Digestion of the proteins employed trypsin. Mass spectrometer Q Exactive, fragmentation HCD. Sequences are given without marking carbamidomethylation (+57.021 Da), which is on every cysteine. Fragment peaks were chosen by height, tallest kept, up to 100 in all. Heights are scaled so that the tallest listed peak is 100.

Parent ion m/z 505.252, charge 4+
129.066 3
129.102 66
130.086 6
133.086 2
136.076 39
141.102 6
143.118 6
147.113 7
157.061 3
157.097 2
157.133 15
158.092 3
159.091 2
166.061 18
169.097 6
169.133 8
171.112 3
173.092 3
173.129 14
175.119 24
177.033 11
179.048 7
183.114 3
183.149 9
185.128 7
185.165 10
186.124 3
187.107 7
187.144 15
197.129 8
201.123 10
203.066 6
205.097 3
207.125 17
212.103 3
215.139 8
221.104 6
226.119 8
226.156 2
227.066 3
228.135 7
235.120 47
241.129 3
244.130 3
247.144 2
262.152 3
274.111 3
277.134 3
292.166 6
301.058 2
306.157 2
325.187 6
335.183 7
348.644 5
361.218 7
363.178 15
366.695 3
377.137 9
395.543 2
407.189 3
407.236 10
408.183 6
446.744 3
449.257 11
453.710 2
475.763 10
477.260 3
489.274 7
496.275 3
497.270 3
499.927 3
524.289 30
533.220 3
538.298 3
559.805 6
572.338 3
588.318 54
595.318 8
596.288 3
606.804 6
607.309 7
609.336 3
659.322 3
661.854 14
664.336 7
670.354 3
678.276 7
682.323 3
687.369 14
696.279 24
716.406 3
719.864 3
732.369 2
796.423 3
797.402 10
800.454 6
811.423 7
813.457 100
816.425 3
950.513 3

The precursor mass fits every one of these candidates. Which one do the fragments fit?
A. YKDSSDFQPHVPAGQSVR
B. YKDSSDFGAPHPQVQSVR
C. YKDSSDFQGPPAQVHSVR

Choice B (YKDSSDFGAPHPQVQSVR).

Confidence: confident, 99%
What each peak is: 129.066 -> int. GA | 136.076 -> imm. Y | 141.102 -> int. AP-CO | 158.092 -> y1-NH3 | 169.097 -> int. AP | 175.119 -> y1 | 187.107 -> int. SV | 203.066 -> int. DS | 205.097 -> int. FG | 207.125 -> int. PH-CO | 226.119 -> int. PQ | 228.135 -> int. QV | 235.120 -> int. PH | 244.130 -> int. KD | 292.166 -> b2 | 306.157 -> int. APH | 325.187 -> int. PQV | 348.644 -> b6++ | 361.218 -> y3 | 363.178 -> int. HPQ | 407.189 -> b3 | 407.236 -> y7++ | 475.763 -> y8++ | 489.274 -> y4 | 524.289 -> y9++ | 559.805 -> y10++ | 588.318 -> y11++ | 661.854 -> y12++ | 678.276 -> b6-H2O | 696.279 -> b6 | 716.406 -> y6 | 796.423 -> y7-NH3 | 797.402 -> y15-H2O++ | 813.457 -> y7 | 950.513 -> y8